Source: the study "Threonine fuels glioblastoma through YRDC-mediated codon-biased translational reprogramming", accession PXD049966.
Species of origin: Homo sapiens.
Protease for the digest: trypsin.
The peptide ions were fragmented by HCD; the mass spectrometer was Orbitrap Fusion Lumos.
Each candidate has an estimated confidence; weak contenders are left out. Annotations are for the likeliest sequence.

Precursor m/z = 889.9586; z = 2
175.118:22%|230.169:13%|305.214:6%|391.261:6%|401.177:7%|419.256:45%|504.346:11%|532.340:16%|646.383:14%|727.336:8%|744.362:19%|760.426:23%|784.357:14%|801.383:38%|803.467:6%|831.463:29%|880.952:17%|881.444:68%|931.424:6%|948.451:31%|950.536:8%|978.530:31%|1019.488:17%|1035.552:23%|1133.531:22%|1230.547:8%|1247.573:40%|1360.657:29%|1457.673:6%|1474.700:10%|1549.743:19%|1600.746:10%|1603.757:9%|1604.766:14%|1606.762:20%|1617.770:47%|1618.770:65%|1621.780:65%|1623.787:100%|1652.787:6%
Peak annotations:
ion	m/z
y1	175.118
y7	744.362
y8	801.383
y9	948.451
y10	1019.488
y11	1133.531
y12	1247.573
y13	1360.657
b1	419.256
b2	532.340
b3	646.383
b4	760.426
b5	831.463
b6	978.530
b7	1035.552
y3-NH3	401.177
y7-NH3	727.336
y8-NH3	784.357
y9-NH3	931.424
y12-NH3	1230.547
a1	391.261
a2	504.346
a5	803.467
a6	950.536
p-H2O++	880.952
p-NH3++	881.444
intact tag	305.214
Assignment: [TMTpro]-NINNAFGPGTANER
How sure: 0.99
Mods: a TMTpro tag on the N-terminus | Molecular formula: C69[13C]7H120N22[15N]2O25 | Calculated mass: 1777.9032 Da | Mass error: -0.3 ppm | Intensity explained: 59% | Backbone bonds with an ion: 8 of 13 | From protein: Histone-lysine N-methyltransferase SETMAR (SETMAR, Q53H47) | Residues: 371-384 | Order taken from the database: P8-E13